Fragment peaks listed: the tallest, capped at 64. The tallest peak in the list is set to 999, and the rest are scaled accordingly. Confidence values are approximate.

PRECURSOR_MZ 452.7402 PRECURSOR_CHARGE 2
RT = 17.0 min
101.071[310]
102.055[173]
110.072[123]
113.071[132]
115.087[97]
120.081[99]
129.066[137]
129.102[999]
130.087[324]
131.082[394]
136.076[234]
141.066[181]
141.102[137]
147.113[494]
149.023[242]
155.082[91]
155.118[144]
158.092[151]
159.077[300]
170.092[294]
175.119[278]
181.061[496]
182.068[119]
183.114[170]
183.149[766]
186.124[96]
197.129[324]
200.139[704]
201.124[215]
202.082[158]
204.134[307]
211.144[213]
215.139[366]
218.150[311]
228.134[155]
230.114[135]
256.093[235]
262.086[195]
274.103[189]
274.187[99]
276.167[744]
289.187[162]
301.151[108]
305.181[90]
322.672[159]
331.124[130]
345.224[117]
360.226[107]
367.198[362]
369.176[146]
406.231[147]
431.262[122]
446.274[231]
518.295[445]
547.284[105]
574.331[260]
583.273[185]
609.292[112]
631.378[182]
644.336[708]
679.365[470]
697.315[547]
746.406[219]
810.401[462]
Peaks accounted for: 147.113 = y1, 218.150 = y2, 289.187 = y3, 360.226 = y4, 431.262 = y5, 518.295 = y6, 631.378 = y7, 746.406 = y8, 159.077 = b2, 274.103 = b3, 129.102 = y1-H2O, 130.087 = y1-NH3, 200.139 = y2-H2O, 201.124 = y2-NH3, 141.066 = b2-H2O, 256.093 = b3-H2O, 369.176 = b4-H2O, 131.082 = a2, 230.114 = internal SAA, 301.151 = internal SAAA
Proposed peptide: ASDLSAAAAK, 0.99
Mods: none
Chemical formula: C37H65N11O15
Calculated monoisotopic mass: 903.4662 Da
Protein: Mitochondrial-processing peptidase subunit alpha (D9Q98_002019, A0A9D4Z0C1)
Position in protein: 461-470
Measured neutral mass: 903.466 Da

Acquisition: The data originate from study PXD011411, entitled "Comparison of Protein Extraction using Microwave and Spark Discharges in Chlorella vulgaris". Taxon: Chlorella vulgaris. Experimental condition: material: whole cells; treatment: spark discharge; extract: pellet; time: directly processed. Proteolysis: trypsin. Acquired on Q Exactive with HCD.